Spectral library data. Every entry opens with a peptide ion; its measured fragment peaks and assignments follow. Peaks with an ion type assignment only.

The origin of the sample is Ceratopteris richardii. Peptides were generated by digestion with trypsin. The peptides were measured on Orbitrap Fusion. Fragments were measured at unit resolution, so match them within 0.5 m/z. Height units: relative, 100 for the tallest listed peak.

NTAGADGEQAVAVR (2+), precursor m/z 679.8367
287.15;23.67 = b3
345.17;19.65 = y3
444.41;49.49 = y4
572.36;67.09 = y12(2+)
623.22;24.63 = y13(2+)
670.64;100.00 = precursor-H2O(2+)
772.49;20.46 = y7
829.46;51.76 = y8
898.38;28.10 = b10-NH3
944.46;79.00 = y9
945.62;27.61 = y9 isotope
1014.56;25.24 = b11
1072.47;94.29 = y11
1073.39;25.42 = y11 isotope
1143.71;27.20 = y12
Confidence: 99%

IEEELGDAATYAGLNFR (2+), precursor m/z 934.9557
436.26;21.04 = y3
606.38;70.26 = y5
614.38;16.94 = b5
677.33;82.81 = y6
678.33;15.72 = y6 isotope
786.42;19.89 = b7
813.96;17.19 = y15(2+)
840.46;70.36 = y7
841.57;14.47 = y7 isotope
857.37;23.27 = b8
878.49;10.57 = y16(2+)
910.44;16.71 = b9-H2O
941.49;55.08 = y8
942.52;14.45 = y8 isotope
1011.42;16.76 = b10-H2O
1012.49;74.85 = y9
1013.50;26.07 = y9 isotope
1029.46;24.45 = b10
1083.61;43.65 = y10
1084.57;14.45 = y10 isotope
1174.51;20.18 = b11-H2O
1175.57;11.84 = b11-H2O isotope
1192.63;23.43 = b11
1198.59;19.04 = y11
1245.63;16.46 = b12-H2O
1255.55;100.00 = y12
1256.63;31.08 = y12 isotope
1263.62;32.06 = b12
1368.77;20.32 = y13
1433.74;19.67 = b14
1547.77;14.18 = b15
Confidence: 99%

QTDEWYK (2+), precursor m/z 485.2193
147.07;1.05 = y1
310.14;8.17 = y2
457.11;5.11 = b4-NH3
458.01;1.09 = b4-NH3 isotope
476.05;100.00 = precursor-H2O(2+)
496.22;7.51 = y3
497.25;2.81 = y3 isotope
625.16;3.11 = y4
643.16;6.26 = b5-NH3
644.20;1.86 = b5-NH3 isotope
740.27;3.75 = y5
806.29;3.63 = b6-NH3
807.23;1.09 = b6-NH3 isotope
Confidence: 98%

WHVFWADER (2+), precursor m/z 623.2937
304.18;40.76 = y2
324.19;75.09 = b2
423.23;43.57 = b3
676.18;25.86 = y5
809.48;29.82 = b6-H2O
823.34;88.37 = y6
824.33;27.48 = y6 isotope
922.48;100.00 = y7
923.45;65.96 = y7 isotope
942.43;71.11 = b7
943.37;29.16 = b7 isotope
Confidence: 99%